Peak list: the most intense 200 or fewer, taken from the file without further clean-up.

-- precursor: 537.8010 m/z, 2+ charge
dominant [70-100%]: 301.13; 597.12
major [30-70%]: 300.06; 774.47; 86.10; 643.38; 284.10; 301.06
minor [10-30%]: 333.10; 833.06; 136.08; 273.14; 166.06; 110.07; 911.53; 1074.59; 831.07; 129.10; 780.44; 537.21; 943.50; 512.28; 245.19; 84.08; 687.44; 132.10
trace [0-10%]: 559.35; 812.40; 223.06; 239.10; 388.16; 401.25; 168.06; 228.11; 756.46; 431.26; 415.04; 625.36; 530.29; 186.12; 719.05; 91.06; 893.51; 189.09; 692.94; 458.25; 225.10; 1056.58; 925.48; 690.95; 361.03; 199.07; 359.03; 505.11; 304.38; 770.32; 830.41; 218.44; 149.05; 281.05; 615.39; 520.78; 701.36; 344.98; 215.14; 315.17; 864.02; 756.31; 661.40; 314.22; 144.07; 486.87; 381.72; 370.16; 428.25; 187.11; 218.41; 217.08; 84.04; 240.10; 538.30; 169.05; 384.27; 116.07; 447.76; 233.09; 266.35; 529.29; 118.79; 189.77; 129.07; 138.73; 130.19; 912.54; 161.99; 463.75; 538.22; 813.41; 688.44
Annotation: 132.10 [y1 +L]; 245.19 [y2 +L]; 559.35 [y5 +GKE]; 687.44 [y6 +K]; 774.47 [y7 +S]; 911.53 [y8 +H]; 301.13 [b2 +YH]; 388.16 [b3 +S]; 830.41 [b7]; 943.50 [b8 +L]; 756.46 [y7-H2O]; 447.76 [y8-NH3^2+]; 370.16 [b3-H2O]; 812.40 [b7-H2O]; 925.48 [b8-H2O]; 463.75 [b8-NH3^2+]; 273.14 [a2]; 529.29 [parent-NH3^2+]; 1074.59 [parent]; 314.22 [internal-KGK]; 315.17 [internal-GKE]; 401.25 [internal-SKGK]; 428.25 [internal-GKEL]; 84.04 [imm. E-H2O]; 84.08 [imm. K-NH3]; 86.10 [imm. L/I]; 110.07 [imm. H]; 136.08 [imm. Y]; 688.44 [y6 M+1]; 813.41 [b7-H2O M+1]; 912.54 [y8 M+1]
Peptide call: YHSKGKELL
Posterior probability: 0.99
Other contenders: -
Modified residues: none | Matched intensity: 43% | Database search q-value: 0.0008 | Source protein: BAR/IMD domain-containing adapter protein 2 (BAIAP2, Q9UQB8) | Measured neutral mass: 1073.587 Da

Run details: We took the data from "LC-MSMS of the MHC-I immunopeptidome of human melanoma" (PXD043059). Taxon: Homo sapiens. Proteolytic digestion was not part of the sample preparation. Recorded on orbitrap.